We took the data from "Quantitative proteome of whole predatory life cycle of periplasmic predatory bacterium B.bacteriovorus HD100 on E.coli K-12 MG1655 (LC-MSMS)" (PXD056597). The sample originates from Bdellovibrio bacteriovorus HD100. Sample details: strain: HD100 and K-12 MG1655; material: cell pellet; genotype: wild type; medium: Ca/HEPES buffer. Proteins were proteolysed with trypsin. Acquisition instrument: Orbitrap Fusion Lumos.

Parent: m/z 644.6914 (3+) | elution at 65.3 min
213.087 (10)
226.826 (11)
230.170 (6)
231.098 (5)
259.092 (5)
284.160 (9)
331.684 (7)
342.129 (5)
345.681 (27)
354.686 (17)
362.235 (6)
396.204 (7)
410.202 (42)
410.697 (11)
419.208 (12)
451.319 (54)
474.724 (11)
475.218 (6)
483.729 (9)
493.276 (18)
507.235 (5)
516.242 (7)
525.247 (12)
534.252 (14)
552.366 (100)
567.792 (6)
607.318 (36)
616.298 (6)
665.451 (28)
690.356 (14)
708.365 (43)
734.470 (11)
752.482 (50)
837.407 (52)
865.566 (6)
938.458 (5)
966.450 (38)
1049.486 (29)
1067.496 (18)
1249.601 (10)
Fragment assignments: 552.37 is y2 | 451.32 is y1 | 837.41 is b5 | 752.48 is y4 | 708.37 is b4 | 966.45 is b6 | 607.32 is b3 | 1049.49 is b7-18 | 665.45 is y3 | 493.28 is b2 | 1067.50 is b7 | 690.36 is b4-18 | 734.47 is y4-18 | 1249.60 is b9-18 | 213.09 is int. TE-18 | 362.24 is b1 | 865.57 is y5 | 259.09 is int. EE | 938.46 is a6 | 231.10 is int. TE
First choice: [TMTpro]-GMNTEETLSLTK[TMTpro] (prob. 99%)
Mods: a TMTpro tag on the N-terminus and a TMTpro tag on K12; Formula: C70[13C]14H144N16[15N]4O28S; Mass error: -0.4 ppm; Cleavages seen: 11 of 11; Protein's organism: Bdellovibrio bacteriovorus; Measured neutral mass: 1931.052 Da